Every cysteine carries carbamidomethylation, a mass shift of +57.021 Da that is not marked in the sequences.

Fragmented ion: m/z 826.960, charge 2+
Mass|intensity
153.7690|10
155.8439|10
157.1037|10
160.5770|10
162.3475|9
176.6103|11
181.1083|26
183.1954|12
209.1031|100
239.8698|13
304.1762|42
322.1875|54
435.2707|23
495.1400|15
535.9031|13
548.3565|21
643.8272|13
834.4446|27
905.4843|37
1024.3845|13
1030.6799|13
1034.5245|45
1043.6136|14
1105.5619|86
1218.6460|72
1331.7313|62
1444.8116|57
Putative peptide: HALLLAEAGYTQPIR (confidence 0.99)
Theoretical neutral mass: 1651.9046 Da; Matched intensity: 80%; Species: Flavobacterium johnsoniae; Measured neutral mass: 1651.905 Da; Residues the ladder does not order: H1-A2, G9-R15
What each peak is: {"209.10": "b2", "1105.56": "y10", "1218.65": "y11", "1331.73": "y12", "1444.81": "y13", "322.19": "b3", "1034.52": "y9", "304.18": "b3-H2O", "905.48": "y8", "834.44": "y7", "181.11": "a2", "435.27": "b4", "548.36": "b5"}

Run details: Sampled organism(s): Flavobacterium johnsoniae UW101. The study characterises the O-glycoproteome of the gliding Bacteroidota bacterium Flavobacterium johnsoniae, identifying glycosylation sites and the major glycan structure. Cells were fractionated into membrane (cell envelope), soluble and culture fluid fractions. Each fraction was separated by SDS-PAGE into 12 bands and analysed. Sample details: strain: UW101; extract: SDS-PAGE gel bands, trypsin digest. Protease: trypsin. Analysis was carried out on Orbitrap Fusion Lumos.